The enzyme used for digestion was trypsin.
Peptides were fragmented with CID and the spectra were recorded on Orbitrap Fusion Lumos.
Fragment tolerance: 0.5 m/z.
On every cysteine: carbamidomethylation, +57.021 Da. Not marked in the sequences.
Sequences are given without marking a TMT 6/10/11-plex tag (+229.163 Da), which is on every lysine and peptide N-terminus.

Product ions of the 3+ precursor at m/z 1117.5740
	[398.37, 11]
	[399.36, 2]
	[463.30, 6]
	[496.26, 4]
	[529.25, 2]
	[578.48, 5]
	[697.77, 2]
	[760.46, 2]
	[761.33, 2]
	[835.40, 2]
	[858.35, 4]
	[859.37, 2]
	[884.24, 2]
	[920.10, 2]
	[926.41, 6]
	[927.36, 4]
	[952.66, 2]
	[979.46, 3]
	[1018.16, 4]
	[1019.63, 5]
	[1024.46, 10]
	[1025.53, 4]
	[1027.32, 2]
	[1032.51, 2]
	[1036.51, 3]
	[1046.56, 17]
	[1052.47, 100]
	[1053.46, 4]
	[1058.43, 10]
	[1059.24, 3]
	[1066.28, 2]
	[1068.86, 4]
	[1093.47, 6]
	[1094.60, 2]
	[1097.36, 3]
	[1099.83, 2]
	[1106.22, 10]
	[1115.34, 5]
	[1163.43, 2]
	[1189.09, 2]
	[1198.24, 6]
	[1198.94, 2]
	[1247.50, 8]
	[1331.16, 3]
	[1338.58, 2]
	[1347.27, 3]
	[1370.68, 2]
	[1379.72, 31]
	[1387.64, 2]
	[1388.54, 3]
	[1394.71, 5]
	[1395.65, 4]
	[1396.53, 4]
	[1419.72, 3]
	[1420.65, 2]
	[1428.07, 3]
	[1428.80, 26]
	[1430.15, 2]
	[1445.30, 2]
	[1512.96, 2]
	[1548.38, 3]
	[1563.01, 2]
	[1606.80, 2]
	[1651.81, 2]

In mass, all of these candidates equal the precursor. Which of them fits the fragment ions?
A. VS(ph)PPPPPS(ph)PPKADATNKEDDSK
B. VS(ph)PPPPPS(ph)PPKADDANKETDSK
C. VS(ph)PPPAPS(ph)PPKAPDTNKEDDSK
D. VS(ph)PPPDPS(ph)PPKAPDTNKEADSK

Select C (VS(ph)PPPAPS(ph)PPKAPDTNKEDDSK).

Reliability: 99%
Identified fragments: 398.37 = b2-H3PO4 | 399.36 = b2-H3PO4 isotope | 463.30 = y2 | 496.26 = b2 | 578.48 = y3 | 760.46 = b6-H3PO4 | 858.35 = b6 | 859.37 = b6 isotope | 979.46 = b14(2+) | 1018.16 = y12(2+) | 1024.46 = b8-H3PO4 | 1025.53 = b8-H3PO4 isotope | 1058.43 = y13-NH3(2+) | 1106.22 = y14-H2O(2+) | 1115.34 = y14(2+) | 1198.24 = y16-H3PO4(2+) | 1247.50 = y16(2+) | 1331.16 = y18(2+) | 1379.72 = y19(2+) | 1394.71 = y8 | 1606.80 = y10